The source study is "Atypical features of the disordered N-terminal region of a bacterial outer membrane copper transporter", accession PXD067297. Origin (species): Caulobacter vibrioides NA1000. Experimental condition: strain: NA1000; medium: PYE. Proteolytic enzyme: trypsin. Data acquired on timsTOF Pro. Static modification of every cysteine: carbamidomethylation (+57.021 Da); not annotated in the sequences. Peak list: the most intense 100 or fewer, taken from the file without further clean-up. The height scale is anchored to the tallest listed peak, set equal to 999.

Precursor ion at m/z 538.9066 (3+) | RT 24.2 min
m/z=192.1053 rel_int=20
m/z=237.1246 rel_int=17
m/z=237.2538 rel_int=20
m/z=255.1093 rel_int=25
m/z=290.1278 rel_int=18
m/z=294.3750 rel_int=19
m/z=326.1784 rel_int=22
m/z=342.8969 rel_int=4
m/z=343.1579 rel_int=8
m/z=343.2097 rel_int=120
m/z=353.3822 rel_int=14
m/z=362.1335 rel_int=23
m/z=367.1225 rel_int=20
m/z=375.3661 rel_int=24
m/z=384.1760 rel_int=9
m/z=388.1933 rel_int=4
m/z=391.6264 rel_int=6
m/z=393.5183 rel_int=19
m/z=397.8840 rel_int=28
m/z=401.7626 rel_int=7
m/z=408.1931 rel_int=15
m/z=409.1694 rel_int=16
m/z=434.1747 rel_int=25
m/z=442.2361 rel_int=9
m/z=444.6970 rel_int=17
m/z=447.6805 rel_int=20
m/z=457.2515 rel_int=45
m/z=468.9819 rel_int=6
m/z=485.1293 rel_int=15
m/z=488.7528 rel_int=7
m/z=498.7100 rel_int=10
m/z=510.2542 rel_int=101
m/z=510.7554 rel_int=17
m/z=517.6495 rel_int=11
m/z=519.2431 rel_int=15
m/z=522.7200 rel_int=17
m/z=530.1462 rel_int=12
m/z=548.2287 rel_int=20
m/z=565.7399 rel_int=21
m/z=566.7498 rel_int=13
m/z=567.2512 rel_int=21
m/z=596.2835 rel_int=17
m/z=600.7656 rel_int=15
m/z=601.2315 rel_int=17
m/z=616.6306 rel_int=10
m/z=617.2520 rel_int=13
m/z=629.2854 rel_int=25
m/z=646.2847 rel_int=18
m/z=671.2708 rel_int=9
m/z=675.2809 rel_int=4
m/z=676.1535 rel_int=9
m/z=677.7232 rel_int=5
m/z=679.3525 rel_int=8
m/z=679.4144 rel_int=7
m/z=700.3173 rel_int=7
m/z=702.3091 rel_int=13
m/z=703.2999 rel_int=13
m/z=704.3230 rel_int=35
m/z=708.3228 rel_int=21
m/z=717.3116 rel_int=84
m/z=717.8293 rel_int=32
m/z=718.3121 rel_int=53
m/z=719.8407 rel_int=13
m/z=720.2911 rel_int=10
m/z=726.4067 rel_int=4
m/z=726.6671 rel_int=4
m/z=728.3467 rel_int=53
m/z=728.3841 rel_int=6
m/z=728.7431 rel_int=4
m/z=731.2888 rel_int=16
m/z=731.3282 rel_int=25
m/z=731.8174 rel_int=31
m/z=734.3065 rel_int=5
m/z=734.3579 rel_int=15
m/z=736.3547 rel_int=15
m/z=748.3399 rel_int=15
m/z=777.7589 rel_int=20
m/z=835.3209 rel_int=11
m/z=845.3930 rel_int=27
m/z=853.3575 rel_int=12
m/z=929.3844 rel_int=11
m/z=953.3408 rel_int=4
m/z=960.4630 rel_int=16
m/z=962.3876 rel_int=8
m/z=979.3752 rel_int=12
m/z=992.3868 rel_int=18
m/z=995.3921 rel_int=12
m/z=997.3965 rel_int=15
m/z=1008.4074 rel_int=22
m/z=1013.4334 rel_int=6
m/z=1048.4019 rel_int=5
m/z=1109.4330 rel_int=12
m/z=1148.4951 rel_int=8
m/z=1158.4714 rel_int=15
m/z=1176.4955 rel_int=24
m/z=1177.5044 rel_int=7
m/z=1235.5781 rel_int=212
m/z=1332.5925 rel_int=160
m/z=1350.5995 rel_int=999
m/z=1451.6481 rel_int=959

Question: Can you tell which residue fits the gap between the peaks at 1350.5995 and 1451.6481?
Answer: The residue mass of threonine (T) is 101.0477, which matches the gap of 101.0486.

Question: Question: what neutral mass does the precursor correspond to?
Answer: Neutral mass: 1613.698 Da; formula: (m/z − 1.00728) × 3.

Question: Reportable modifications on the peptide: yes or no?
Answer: None.

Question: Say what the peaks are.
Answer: 343.2097 = y3 +PAR, 457.2515 = y4 +N, 734.3579 = y6 +NY, 510.2542 = y8++ +RE, 1235.5781 = y10 +TD, 1350.5995 = y11 +D, 1451.6481 = y12 +T, 1158.4714 = b9, 326.1784 = y3-NH3, 845.3930 = y7-H2O, 1332.5925 = y11-H2O, 362.1335 = b3-H2O, 734.3065 = b6-H2O, 237.1246 = a2, 510.7554 = y8++ 13C

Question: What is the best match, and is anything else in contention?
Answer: YTDTDRENYNPAR
Est. probability: 99%